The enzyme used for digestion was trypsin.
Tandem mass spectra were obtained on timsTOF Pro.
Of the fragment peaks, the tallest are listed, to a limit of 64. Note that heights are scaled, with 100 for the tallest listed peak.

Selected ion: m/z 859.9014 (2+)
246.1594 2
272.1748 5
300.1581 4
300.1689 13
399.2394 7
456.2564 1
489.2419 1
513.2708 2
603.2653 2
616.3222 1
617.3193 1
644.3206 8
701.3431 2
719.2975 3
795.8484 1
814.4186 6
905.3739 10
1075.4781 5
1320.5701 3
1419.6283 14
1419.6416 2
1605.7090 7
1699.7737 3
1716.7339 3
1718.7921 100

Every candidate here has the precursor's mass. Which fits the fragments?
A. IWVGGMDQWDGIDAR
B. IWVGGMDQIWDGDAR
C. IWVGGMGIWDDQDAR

C. Count of matched b and y ions: 9 for A, 10 for B and 14 for C.

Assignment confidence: confident, 99%
Fragment ions:
| m/z | ion |
|---|---|
| 1718.79 | prec |
| 1419.63 | y(13) |
| 300.17 | b(2) |
| 905.37 | y(7) |
| 644.32 | b(6) |
| 399.24 | b(3) |
| 1605.71 | y(14) |
| 814.42 | b(8) |
| 272.17 | a(2) |
| 1075.48 | y(9) |
| 719.30 | y(6) |
| 1320.57 | y(12) |
| 701.34 | b(7) |
| 246.16 | y(2) |
| 489.24 | y(4) |
| 616.32 | a(6) |
| 456.26 | b(4) |